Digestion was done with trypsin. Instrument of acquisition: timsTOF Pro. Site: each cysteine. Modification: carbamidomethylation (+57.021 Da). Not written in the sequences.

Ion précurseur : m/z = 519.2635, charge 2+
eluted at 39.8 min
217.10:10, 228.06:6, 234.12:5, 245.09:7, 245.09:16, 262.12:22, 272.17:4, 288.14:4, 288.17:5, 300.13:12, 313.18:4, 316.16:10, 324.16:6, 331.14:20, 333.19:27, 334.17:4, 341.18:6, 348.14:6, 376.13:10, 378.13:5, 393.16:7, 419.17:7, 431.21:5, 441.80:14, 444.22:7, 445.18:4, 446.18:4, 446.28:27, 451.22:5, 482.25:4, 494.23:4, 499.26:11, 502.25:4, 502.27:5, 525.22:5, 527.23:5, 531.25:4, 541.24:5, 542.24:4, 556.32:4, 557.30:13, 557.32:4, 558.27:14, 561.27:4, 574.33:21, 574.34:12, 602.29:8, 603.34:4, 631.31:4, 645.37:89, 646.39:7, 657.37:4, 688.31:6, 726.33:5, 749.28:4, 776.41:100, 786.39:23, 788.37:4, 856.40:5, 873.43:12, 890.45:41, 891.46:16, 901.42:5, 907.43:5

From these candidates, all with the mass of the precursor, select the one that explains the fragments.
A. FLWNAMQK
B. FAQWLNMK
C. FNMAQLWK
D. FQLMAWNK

The answer is C.

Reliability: almost certain, 99%
Fragment assignments:
  333.19 y2
  446.28 y3
  574.33 y4
  645.37 y5
  776.41 y6
  890.45 y7
  262.12 b2
  393.16 b3
  316.16 y2-NH3
  556.32 y4-H2O
  557.30 y4-NH3
  873.43 y7-NH3
  245.09 b2-NH3
  376.13 b3-NH3
  446.18 b4-H2O
  688.31 b6-NH3
  331.14 int MAQ
  445.18 int NMAQ
  499.26 int AQLW